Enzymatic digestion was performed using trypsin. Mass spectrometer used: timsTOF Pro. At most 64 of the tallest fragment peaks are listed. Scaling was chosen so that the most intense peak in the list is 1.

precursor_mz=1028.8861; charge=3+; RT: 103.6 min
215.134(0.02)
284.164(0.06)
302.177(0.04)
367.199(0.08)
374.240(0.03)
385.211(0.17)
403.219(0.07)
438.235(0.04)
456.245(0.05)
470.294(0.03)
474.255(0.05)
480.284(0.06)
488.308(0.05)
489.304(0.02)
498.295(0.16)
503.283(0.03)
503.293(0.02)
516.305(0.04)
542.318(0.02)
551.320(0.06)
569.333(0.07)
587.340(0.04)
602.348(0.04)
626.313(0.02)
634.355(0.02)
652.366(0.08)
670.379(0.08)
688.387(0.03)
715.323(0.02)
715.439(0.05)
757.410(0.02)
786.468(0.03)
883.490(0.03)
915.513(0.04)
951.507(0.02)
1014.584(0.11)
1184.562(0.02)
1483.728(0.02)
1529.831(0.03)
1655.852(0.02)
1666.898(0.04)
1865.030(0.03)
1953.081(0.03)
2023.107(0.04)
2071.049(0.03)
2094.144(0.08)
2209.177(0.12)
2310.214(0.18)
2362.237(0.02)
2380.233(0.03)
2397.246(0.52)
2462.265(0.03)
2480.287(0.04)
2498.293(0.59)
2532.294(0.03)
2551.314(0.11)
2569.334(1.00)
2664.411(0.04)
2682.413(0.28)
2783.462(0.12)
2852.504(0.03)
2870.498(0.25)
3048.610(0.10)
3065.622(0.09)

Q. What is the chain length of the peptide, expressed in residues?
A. Number of residues: 30.

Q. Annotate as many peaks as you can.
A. 284.164 is b3-H2O, 374.240 is y3, 385.211 is b4-H2O, 403.219 is b4, 456.245 is internal IVEN, 488.308 is a5, 498.295 is b5-H2O, 503.283 is y4, 516.305 is b5, 569.333 is b6-H2O, 587.340 is b6, 602.348 is y5, 670.379 is b7-H2O, 688.387 is b7, 715.439 is y6, 757.410 is b8-H2O, 786.468 is y7, 883.490 is y16++, 915.513 is y8, 1014.584 is y9, 1529.831 is y14, 1666.898 is y15, 1865.030 is y17, 2023.107 is y19, 2071.049 is b21, 2094.144 is y20, 2209.177 is y21, 2310.214 is y22, 2380.233 is y23-NH3, 2397.246 is y23, 2480.287 is y24-H2O, 2498.293 is y24, 2551.314 is y25-H2O, 2569.334 is y25, 2664.411 is y26-H2O, 2682.413 is y26, 2783.462 is y27, 2852.504 is y28-H2O, 2870.498 is y28

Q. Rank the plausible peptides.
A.
- TLSTIATSTDAASVVHSTDLVVEAIVENLK (99%)

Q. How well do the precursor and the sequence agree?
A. Against the calculated m/z of 1028.8819, the error is +4.1 ppm.

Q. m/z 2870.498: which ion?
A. m/z 2870.498 corresponds to y28, i.e. the last 28 residues (STIATSTDAASVVHSTDLVVEAIVENLK), charge 1+.